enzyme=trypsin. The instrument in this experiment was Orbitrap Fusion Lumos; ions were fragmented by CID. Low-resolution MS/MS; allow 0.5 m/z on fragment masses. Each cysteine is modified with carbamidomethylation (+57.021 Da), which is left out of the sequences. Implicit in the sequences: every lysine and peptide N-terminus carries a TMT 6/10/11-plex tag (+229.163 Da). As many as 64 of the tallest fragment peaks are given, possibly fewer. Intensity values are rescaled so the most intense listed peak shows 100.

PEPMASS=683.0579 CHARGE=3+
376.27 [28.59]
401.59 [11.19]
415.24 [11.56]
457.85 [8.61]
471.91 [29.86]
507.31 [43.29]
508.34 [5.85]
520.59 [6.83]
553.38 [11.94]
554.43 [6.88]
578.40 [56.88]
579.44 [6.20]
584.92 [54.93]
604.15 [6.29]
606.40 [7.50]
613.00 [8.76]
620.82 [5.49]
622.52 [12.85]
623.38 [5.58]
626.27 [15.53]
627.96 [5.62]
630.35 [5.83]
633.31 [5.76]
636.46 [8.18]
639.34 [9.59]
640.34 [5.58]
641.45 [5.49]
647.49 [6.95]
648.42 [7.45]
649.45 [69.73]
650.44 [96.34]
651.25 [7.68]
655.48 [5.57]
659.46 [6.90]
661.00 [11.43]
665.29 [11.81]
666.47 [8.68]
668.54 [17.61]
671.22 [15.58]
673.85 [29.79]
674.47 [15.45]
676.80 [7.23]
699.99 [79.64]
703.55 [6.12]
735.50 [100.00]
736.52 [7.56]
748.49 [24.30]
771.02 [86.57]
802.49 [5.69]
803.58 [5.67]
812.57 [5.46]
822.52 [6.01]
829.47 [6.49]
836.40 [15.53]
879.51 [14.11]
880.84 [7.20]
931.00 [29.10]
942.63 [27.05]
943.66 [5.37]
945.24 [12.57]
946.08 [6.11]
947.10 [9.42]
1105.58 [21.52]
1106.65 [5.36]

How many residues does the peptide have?
Residue count: 14.

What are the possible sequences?
RPAQFLPEMVAAMK (0.99)

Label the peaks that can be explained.
y1	376.27
b5++	415.24
b6++	471.91
y2	507.31
y2 isotope	508.34
y8++	553.38
y3	578.40
y3 isotope	579.44
b8++	584.92
y4	649.45
b9++	650.44
y10-H2O++	674.47
b10++	699.99
b11++	735.50
y5	748.49
b12++	771.02
b5-NH3	812.57
b5	829.47
b13++	836.40
y6	879.51
b6	942.63
b6 isotope	943.66
y8	1105.58
y8 isotope	1106.65